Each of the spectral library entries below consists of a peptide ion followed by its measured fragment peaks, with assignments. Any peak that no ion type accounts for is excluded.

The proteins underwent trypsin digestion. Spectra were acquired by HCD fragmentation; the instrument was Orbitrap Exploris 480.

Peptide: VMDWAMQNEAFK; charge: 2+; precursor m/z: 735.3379
104.054: 11 = immonium M
120.082: 19 = immonium F
129.103: 21 = y1-H2O
130.087: 9 = y1-NH3
147.113: 21 = y1
159.092: 37 = immonium W
203.123: 95 = a2
231.117: 27 = b2
244.095: 5 = int(NE)
247.077: 10 = int(MD)
258.125: 10 = int(WA)
274.121: 23 = int(DW-CO)
294.183: 12 = y2
302.116: 18 = int(DW)
346.144: 53 = b3
365.220: 14 = y3
373.153: 17 = int(DWA)
433.159: 11 = int(MDW)
494.264: 12 = y4
532.222: 4 = b4
554.253: 7 = y9-NH3++
603.263: 11 = b5
608.309: 24 = y5
718.359: 7 = y6-H2O
719.344: 15 = y6-NH3
867.408: 86 = y7
938.445: 100 = y8
1124.523: 40 = y9
1222.531: 9 = y10-NH3
1239.555: 79 = y10
1370.590: 8 = y11
ID confidence: 99%

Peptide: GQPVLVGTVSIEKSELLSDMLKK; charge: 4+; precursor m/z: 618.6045
129.103: 50 = y1-H2O
147.114: 26 = y1
169.062: 65 = b2-NH3
169.135: 96 = int(PV-CO)
185.166: 12 = int(VL-CO)
186.088: 96 = b2
197.130: 83 = int(PV)
213.160: 15 = int(VL)
275.209: 19 = y2
409.285: 20 = int(PVLV)
519.334: 12 = y4
567.355: 11 = int(PVLVGT)
572.333: 28 = y21++++
572.583: 18 = y21++++ isotope
626.682: 17 = y17+++
634.366: 15 = y5
710.891: 15 = y12++
721.393: 43 = y6
762.771: 18 = y21+++
810.950: 32 = y14++
811.451: 39 = y14++ isotope
834.488: 19 = y7
860.484: 13 = y15++
939.521: 83 = y17++
989.050: 64 = y18++
1045.605: 100 = y19++
1095.125: 15 = y20++
1163.628: 28 = y10
ID confidence: 99%

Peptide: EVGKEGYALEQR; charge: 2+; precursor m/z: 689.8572
102.056: 3 = a1
129.115: 3 = immonium R
158.094: 2 = y1-NH3
175.120: 14 = y1
186.125: 67 = int(GK)
201.125: 35 = a2
211.109: 9 = b2-H2O
229.119: 6 = b2
286.150: 4 = y2-NH3
297.157: 3 = int(GKE-H2O)
303.179: 26 = y2
315.168: 5 = int(GKE)
396.225: 5 = b4-H2O
414.233: 7 = b4
432.222: 12 = y3
525.271: 22 = b5-H2O
538.778: 3 = y9-NH3++
543.280: 10 = b5
545.305: 12 = y4
547.289: 10 = y9++
566.794: 3 = y10-H2O++
567.292: 3 = y10-H2O++ isotope
575.799: 36 = y10++
576.300: 39 = y10++ isotope
582.292: 3 = b6-H2O
616.343: 25 = y5
625.332: 9 = y11++
625.833: 10 = y11++ isotope
680.851: 68 = p-H2O++
681.352: 100 = p-H2O++ isotope
779.407: 16 = y6
836.431: 83 = y7
947.459: 8 = y8-H2O
965.474: 82 = y8
1150.594: 27 = y10
ID confidence: 99%

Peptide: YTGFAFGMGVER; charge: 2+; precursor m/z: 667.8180
104.054: 5 = immonium M
120.082: 32 = immonium F
136.076: 65 = immonium Y
159.078: 3 = int(TG)
175.120: 19 = y1
177.104: 13 = int(GF-CO)
191.120: 3 = int(FA-CO)
205.099: 9 = int(GF)
219.115: 5 = int(FA)
237.125: 50 = a2
247.109: 15 = b2-H2O
265.120: 27 = b2
276.137: 9 = int(GFA)
288.138: 3 = int(MGV)
304.130: 29 = b3-H2O
306.146: 13 = int(TGF)
322.142: 10 = b3
377.184: 10 = int(TGFA)
423.208: 5 = int(GFAF)
441.213: 19 = a4
460.253: 19 = y4
469.210: 4 = b4
512.255: 5 = a5
522.239: 3 = b5-H2O
540.253: 5 = b5
591.296: 11 = y5
648.317: 78 = y6
795.387: 94 = y7
866.425: 94 = y8
1013.499: 21 = y9
1070.516: 100 = y10
1171.570: 21 = y11
ID confidence: 99%

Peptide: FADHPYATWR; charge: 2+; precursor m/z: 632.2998
110.072: 34 = immonium H
120.081: 10 = immonium F
136.076: 1 = immonium Y
158.093: 1 = y1-NH3
159.092: 2 = immonium W
175.120: 7 = y1
191.119: 5 = a2
219.113: 3 = b2
225.099: 10 = int(DH-CO)
235.120: 2 = int(HP)
253.095: 9 = int(DH)
324.130: 4 = int(ADH)
332.163: 1 = int(PYA)
334.142: 3 = b3
344.173: 1 = y2-NH3
361.200: 2 = y2
397.206: 3 = y6++
433.208: 1 = int(PYAT)
443.206: 26 = b8-H2O++
453.192: 1 = b4-H2O
456.730: 6 = y7-H2O++
462.248: 3 = y3
465.735: 11 = y7++
471.201: 16 = b4
523.250: 4 = y8++
523.753: 5 = y8++ isotope
533.284: 5 = y4
549.765: 2 = y9-H2O++
558.766: 4 = y9++
568.255: 1 = b5
623.296: 6 = p-H2O++
623.798: 6 = p-H2O++ isotope
696.351: 9 = y5
775.386: 2 = y6-H2O
776.382: 3 = y6-NH3
793.403: 100 = y6
885.391: 2 = b8-H2O
903.408: 1 = b8
930.459: 7 = y7
1045.493: 5 = y8
ID confidence: 99%